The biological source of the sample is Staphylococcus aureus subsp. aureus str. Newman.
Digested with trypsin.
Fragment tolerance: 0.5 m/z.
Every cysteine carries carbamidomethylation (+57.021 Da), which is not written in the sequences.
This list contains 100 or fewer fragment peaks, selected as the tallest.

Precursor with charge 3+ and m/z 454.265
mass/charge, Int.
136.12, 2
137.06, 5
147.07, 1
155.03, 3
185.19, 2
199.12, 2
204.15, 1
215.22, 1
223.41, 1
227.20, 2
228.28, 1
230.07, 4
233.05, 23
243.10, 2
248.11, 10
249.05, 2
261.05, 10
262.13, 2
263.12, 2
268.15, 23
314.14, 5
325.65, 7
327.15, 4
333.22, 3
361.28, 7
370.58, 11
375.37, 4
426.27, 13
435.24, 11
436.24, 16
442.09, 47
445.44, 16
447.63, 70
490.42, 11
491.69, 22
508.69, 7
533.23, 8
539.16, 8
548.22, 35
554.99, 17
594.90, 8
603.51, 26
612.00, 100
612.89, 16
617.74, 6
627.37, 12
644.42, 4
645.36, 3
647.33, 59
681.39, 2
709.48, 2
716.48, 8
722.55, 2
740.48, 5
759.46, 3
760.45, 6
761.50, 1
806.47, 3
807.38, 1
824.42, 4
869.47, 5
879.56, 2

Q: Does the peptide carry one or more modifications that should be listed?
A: Yes, the following: a heavy SILAC label on K2 and a heavy SILAC label on K11.

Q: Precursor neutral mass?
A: Multiplying (m/z − 1.00728) by 3 gives a neutral mass of 1359.773 Da.

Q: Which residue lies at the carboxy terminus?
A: K, that is, lysine.

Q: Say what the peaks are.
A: 548.22 [y9 2+]; 491.69 [y8 2+]; 426.27 [y7-H2O 2+]; 627.37 [y5]; 435.24 [y7 2+]; 370.58 [y6 2+]; 248.11 [b2-H2O]; 716.48 [b6-H2O]; 361.28 [b3-H2O]; 740.48 [y6]; 869.47 [y7]; 314.14 [y5 2+]; 137.06 [y1-H2O]; 327.15 [y3]; 155.03 [y1]

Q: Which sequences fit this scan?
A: EK[+8.0142]IIEIYHATK[+8.0142] - confident, 99%

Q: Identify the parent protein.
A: 5-methyltetrahydrofolate-homocysteine methyltransferase (metH, A0A0H3KAS5), residues 502 to 512.

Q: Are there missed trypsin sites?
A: No site was missed.

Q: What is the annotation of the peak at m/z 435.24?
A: At m/z 435.24: y7 2+, corresponding to the last 7 residues (EIYHATK), charge 2+.